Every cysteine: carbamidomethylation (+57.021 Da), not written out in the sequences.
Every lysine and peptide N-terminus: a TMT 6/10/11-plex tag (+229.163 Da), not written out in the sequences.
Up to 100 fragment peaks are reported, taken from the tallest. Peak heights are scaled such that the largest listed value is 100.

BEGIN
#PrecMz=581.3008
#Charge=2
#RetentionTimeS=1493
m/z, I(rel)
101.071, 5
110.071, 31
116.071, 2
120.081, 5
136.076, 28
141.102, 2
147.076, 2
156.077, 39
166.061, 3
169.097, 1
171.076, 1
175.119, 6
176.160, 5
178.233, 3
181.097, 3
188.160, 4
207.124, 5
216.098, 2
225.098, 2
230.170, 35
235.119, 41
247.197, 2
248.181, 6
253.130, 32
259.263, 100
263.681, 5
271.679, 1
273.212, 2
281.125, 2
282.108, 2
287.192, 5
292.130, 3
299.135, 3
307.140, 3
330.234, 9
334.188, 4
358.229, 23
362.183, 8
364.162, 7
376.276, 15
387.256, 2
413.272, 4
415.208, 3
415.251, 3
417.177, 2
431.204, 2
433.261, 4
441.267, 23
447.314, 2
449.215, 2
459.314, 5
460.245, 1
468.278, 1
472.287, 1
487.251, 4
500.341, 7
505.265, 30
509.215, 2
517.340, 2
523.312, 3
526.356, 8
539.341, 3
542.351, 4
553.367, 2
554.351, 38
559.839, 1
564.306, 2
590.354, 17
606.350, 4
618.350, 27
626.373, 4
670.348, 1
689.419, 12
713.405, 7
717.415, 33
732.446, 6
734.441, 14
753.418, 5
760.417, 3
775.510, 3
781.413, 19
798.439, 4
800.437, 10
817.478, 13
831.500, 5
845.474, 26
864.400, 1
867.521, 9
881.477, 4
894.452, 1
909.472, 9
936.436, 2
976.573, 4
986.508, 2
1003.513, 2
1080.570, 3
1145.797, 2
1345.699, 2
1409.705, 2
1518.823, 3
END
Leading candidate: QM[Oxidation]IYQPH (0.99)
Molecular formula: C49[13C]4H81N12[15N]O14S | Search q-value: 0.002 | Taxon: Bacillus subtilis | Cleavage: one end was not made by the enzyme | Residues whose order the peaks leave open: none
Matched peaks: 101.071 Q immonium; 110.071 H immonium; 136.076 Y immonium; 156.077 y1; 230.170 cleaved tag; 235.119 y2-H2O; 253.130 y2; 330.234 a1; 358.229 b1; 364.162 y3-NH3; 441.267 b2-CH4SO; 487.251 b2-H2O; 505.265 b2; 554.351 b3-CH4SO; 590.354 a3; 618.350 b3; 717.415 b4-CH4SO; 753.418 a4; 781.413 b4; 845.474 b5-CH4SO; 881.477 a5; 909.472 b5

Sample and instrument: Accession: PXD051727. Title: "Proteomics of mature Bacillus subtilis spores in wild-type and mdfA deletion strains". In terms of species, the sample is from Bacillus subtilis PY79. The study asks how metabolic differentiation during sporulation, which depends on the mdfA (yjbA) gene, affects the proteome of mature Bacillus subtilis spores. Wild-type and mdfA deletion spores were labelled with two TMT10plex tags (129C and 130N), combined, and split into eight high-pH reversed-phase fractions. The sample: strain: PY79; material: mature spores; extract: high pH reversed-phase peptide fraction; fraction: 2. Digest: trypsin. The experiment used Orbitrap Fusion as its mass spectrometer.